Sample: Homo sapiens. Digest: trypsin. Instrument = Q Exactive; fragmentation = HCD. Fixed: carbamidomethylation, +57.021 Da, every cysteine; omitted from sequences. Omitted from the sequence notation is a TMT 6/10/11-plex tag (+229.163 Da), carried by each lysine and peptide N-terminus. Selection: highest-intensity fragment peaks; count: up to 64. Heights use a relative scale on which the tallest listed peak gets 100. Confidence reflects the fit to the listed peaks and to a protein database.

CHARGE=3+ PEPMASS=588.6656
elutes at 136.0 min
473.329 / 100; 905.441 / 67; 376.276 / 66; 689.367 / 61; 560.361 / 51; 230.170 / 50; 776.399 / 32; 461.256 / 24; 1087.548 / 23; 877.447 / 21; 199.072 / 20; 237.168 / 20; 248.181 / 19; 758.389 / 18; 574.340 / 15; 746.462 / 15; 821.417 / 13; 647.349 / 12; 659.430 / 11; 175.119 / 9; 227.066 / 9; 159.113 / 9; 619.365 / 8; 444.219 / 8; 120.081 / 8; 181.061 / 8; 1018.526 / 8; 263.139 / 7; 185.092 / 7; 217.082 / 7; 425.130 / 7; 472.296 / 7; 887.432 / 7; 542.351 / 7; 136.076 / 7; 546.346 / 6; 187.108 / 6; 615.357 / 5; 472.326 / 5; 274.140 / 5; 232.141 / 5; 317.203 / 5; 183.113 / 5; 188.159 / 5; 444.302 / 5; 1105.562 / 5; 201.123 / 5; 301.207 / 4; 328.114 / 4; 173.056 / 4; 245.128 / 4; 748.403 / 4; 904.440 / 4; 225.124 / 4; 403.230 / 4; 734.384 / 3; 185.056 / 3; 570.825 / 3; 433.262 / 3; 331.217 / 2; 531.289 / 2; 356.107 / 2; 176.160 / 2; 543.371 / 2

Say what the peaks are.
159.113: int. SV-CO, 183.113: int. SL-H2O, 185.092: int. SP, 187.108: int. SV, 199.072: int. SE-H2O, 201.123: int. SL, 217.082: int. SE, 230.170: cleaved tag, 237.168: y2++, 274.140: int. SVS, 317.203: b1+, 376.276: y1+, 433.262: a3+, 461.256: b3+, 473.329: y2+, 542.351: y3-H2O+, 546.346: a4+, 560.361: y3+, 574.340: b4+, 659.430: y4+, 689.367: b5+, 746.462: y5+, 748.403: a6+, 758.389: b6-H2O+, 776.399: b6+, 877.447: a7+, 887.432: b7-H2O+, 905.441: b7+, 1018.526: b8+, 1087.548: b9-H2O+, 1105.562: b9+

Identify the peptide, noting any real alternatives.
SGSLDSELSVSPK, probability 99%

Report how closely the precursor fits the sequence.
The error is +1.8 ppm relative to the theoretical m/z of 588.6646.

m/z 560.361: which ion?
m/z 560.361 is y3+: the last 3 residues (SPK), charge 1+.

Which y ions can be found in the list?
y1, y2, y3, y4 and y5.

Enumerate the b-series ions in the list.
b1, b3, b4, b5, b6, b7, b8 and b9.